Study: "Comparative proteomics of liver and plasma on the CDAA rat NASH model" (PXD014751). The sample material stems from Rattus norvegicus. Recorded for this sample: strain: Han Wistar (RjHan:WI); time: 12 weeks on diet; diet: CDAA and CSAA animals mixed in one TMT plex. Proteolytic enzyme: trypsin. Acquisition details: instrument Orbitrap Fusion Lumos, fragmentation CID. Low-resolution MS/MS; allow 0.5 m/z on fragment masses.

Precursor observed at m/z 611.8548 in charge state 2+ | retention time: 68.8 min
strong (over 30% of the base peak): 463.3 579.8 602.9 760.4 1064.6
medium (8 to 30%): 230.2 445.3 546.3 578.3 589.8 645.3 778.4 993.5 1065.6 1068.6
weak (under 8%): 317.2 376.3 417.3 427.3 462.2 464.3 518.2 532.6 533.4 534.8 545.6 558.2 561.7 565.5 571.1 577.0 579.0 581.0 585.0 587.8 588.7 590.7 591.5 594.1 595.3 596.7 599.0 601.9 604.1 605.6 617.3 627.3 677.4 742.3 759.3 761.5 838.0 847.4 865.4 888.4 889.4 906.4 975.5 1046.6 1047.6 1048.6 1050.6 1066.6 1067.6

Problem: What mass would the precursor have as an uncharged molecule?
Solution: In daltons, 1221.695, from (m/z − 1.00728) × 2.

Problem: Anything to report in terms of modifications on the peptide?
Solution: Yes, report a TMT 6/10/11-plex tag on the N-terminus and a TMT 6/10/11-plex tag on K7.

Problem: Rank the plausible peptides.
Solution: (+229.16)-SQTVDSK(+229.16)
Probability correct: 0.99

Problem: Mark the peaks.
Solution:
  317.2 b(1)
  376.3 y(1)
  445.3 b(2)
  463.3 y(2)
  464.3 y(2) isotope
  546.3 b(3)
  578.3 y(3)
  602.9 parent-H2O²⁺
  627.3 b(4)-H2O
  645.3 b(4)
  677.4 y(4)
  760.4 b(5)
  778.4 y(5)
  847.4 b(6)
  888.4 y(6)-H2O
  889.4 y(6)-NH3
  906.4 y(6)